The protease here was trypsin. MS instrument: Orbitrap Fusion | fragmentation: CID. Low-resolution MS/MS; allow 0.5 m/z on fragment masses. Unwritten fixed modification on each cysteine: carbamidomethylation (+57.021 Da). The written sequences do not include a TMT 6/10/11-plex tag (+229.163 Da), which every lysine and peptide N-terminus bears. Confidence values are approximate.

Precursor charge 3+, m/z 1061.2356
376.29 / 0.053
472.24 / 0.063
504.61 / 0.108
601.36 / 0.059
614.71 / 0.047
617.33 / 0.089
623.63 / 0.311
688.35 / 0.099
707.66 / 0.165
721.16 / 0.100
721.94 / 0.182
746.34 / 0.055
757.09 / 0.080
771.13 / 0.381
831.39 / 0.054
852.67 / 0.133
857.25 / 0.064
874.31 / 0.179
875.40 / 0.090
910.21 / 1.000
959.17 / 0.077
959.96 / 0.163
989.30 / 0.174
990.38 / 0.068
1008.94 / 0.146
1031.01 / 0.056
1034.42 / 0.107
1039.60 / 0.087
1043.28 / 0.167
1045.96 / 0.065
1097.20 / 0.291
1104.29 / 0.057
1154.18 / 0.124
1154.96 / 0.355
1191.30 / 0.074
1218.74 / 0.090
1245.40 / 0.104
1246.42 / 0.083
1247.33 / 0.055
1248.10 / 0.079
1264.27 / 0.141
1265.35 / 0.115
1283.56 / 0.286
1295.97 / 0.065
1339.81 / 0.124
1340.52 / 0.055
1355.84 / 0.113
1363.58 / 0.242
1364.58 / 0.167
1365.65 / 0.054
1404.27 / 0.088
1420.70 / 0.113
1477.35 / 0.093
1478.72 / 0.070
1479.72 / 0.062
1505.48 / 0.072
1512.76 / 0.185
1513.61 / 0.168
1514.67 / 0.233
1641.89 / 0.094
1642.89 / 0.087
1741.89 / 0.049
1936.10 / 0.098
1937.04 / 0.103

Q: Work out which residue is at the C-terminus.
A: Lysine [K].

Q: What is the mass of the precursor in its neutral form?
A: Using (m/z − 1.00728) × 3, the mass is 3180.685 Da.

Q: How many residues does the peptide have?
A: Peptide length = 21 residues.

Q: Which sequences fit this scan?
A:
1. IESELSKPVVYDVCDDQEIQK: 99%

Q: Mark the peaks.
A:
376.29	y1
472.24	b2
617.33	y3
623.63	b7 2+
688.35	b4
721.16	b9 2+
746.34	y4
771.13	b10 2+
852.67	b11 2+
857.25	y5-NH3
874.31	y5
875.40	y5 13C
910.21	b12 2+
959.17	b13 2+
989.30	y6
990.38	y6 13C
1039.60	b14 2+
1097.20	b15 2+
1104.29	y7
1154.96	b16 2+
1191.30	y16 2+
1218.74	b17 2+
1245.40	b7
1246.42	b7 13C
1248.10	y17 2+
1264.27	y8
1265.35	y8 13C
1283.56	b18 2+
1339.81	b19 2+
1355.84	y19 2+
1363.58	y9
1364.58	y9 13C
1420.70	y20 2+
1478.72	y10
1479.72	y10 13C